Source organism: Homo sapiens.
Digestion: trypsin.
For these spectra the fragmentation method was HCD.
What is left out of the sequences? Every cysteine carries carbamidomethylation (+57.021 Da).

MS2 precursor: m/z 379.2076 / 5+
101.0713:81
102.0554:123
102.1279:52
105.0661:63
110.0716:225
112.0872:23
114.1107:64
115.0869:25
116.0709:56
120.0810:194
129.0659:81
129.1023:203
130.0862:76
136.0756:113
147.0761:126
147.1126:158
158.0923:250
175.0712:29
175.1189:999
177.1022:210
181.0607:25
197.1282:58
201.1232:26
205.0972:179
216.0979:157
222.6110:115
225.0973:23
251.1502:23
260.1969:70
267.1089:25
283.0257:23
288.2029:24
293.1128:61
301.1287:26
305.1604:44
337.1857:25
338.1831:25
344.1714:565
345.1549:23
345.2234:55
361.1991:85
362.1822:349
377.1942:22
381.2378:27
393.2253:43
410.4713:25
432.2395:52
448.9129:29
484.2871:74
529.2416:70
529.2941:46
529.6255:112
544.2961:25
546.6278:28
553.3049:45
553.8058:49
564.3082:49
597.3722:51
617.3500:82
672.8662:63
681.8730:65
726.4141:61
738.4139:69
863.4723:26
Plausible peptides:
#1 LSSQ(deam)IEKLEHEISHLK 0.90
#2 LSSQIEKLEHEISHLK isolated at M+1 0.10
Either deamidation, or the instrument picked a heavier isotope.
Molecular formula: C83H138N22O28 | Monoisotopic mass: 1891.0051 Da | Precursor error: -1.8 ppm | Protein: Nucleoprotein TPR (TPR, P12270) | Position in protein: 837-852 | Organism: Homo sapiens | Order not shown by the fragments: L1-S2, S3-Q4, L8-E9, S13-H14
Marked peaks, taking the likeliest candidate:
mz,ion
147.1126,y1+
260.1969,y2+
484.2871,y4+
597.3722,y5+
726.4141,y6+
863.4723,y7+
432.2395,y7++
553.3049,y9++
617.3500,y10++
681.8730,y11++
738.4139,y12++
201.1232,b2+
129.1023,y1-H2O+
130.0862,y1-NH3+
544.2961,y9-H2O++
672.8662,y11-H2O++
102.0554,immonium E
110.0716,immonium H
553.8058,y9++ isotope